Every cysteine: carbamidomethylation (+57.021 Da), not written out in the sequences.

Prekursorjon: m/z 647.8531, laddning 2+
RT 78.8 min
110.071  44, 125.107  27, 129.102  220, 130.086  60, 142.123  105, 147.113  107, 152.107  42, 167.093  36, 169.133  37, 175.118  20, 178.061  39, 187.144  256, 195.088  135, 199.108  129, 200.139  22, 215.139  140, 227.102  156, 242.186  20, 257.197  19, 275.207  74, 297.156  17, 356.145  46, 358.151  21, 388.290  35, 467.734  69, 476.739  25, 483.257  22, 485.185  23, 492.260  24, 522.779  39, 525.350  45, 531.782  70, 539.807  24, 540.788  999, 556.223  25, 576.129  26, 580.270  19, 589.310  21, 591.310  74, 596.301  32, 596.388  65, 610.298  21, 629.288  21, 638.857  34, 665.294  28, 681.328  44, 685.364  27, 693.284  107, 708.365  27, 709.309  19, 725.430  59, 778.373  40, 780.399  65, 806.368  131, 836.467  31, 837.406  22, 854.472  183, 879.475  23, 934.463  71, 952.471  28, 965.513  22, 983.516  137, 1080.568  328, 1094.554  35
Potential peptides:
- LTPEEEAHLKK (99%)
PTMs: none | Precursor mass error: -0.9 ppm | Intensity explained: 72% | Backbone bonds with an ion: 10 of 10 | Protein's organism: Homo sapiens | Neutral mass: 1293.692 Da | Order not shown by the fragments: none
Matched peaks:
110.071  44 <imm H>, 125.107  27 <unassigned>, 129.102  220 <y1-H2O+>, 130.086  60 <y1-NH3+>, 142.123  105 <unassigned>, 147.113  107 <y1+>, 152.107  42 <unassigned>, 167.093  36 <unassigned>, 169.133  37 <unassigned>, 175.118  20 <unassigned>, 178.061  39 <unassigned>, 187.144  256 <a2+>, 195.088  135 <unassigned>, 199.108  129 <int TP>, 200.139  22 <unassigned>, 215.139  140 <b2+>, 227.102  156 <int PE>, 242.186  20 <int LK>, 257.197  19 <y2-H2O+>, 275.207  74 <y2+>, 297.156  17 <unassigned>, 356.145  46 <int PEE>, 358.151  21 <unassigned>, 388.290  35 <y3+>, 467.734  69 <unassigned>, 476.739  25 <unassigned>, 483.257  22 <y8-H2O++>, 485.185  23 <int PEEE>, 492.260  24 <y8++>, 522.779  39 <unassigned>, 525.350  45 <y4+>, 531.782  70 <y9-H2O++>, 539.807  24 <unassigned>, 540.788  999 <y9++>, 556.223  25 <int PEEEA>, 576.129  26 <unassigned>, 580.270  19 <unassigned>, 589.310  21 <unassigned>, 591.310  74 <y10++>, 596.301  32 <unassigned>, 596.388  65 <y5+>, 610.298  21 <unassigned>, 629.288  21 <unassigned>, 638.857  34 <unassigned>, 665.294  28 <unassigned>, 681.328  44 <unassigned>, 685.364  27 <unassigned>, 693.284  107 <int PEEEAH>, 708.365  27 <unassigned>, 709.309  19 <unassigned>, 725.430  59 <y6+>, 778.373  40 <unassigned>, 780.399  65 <unassigned>, 806.368  131 <unassigned>, 836.467  31 <y7-H2O+>, 837.406  22 <unassigned>, 854.472  183 <y7+>, 879.475  23 <unassigned>, 934.463  71 <unassigned>, 952.471  28 <unassigned>, 965.513  22 <y8-H2O+>, 983.516  137 <y8+>, 1080.568  328 <y9+>, 1094.554  35 <unassigned>

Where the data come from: The origin of the sample is Homo sapiens. Recorded for this sample: material: ejaculated spermatozoa. Digestion of the proteins employed trypsin. Method used for fragmentation: HCD.